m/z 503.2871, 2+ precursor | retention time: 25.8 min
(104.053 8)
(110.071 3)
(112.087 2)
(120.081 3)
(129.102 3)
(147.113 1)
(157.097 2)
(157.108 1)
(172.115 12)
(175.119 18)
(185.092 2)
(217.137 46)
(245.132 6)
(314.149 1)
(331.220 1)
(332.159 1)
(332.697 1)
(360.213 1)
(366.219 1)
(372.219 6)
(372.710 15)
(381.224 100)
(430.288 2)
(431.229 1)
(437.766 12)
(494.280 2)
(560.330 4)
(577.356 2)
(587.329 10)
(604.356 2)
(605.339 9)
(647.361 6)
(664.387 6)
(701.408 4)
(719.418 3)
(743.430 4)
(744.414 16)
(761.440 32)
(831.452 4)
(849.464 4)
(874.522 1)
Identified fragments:
ion	m/z
immonium M	104.053
immonium R-NH3	112.087
immonium F	120.081
PS-CO internal	157.097
y1-H2O	157.108
y1	175.119
PS internal	185.092
a2	217.137
b2	245.132
PSF-H2O internal	314.149
y2	331.220
PSF internal	332.159
y5++	332.697
y6-H2O++	372.219
y6-NH3++	372.710
y6++	381.224
y3	430.288
PSFV internal	431.229
y7++	437.766
precursor-H2O++	494.280
y4-NH3	560.330
y4	577.356
PSFVR internal	587.329
y5-NH3	647.361
y5	664.387
y6-H2O	743.430
y6-NH3	744.414
y6	761.440
b7	831.452
y7	874.522
Candidates, best first: {"MLPSFVRR": "very high"}
Modified residues: none; Molecular formula: C45H76N14O10S; Monoisotopic mass: 1004.5590 Da; Precursor mass error: +0.7 ppm; Share of listed intensity explained: 88%; Cleavages seen: 7 of 7; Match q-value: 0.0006; Protein: Hexokinase-1 (HK1, P19367); Organism: Homo sapiens; Measured neutral mass: 1004.560 Da

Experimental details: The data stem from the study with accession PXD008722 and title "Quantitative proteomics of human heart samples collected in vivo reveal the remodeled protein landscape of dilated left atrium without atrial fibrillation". The specimen is from Homo sapiens. Experimental condition: material: right atrium biopsy; clinical group: mitral valve regurgitation; fraction: 7. Protease used: trypsin. Spectra were recorded on Q Exactive using HCD fragmentation.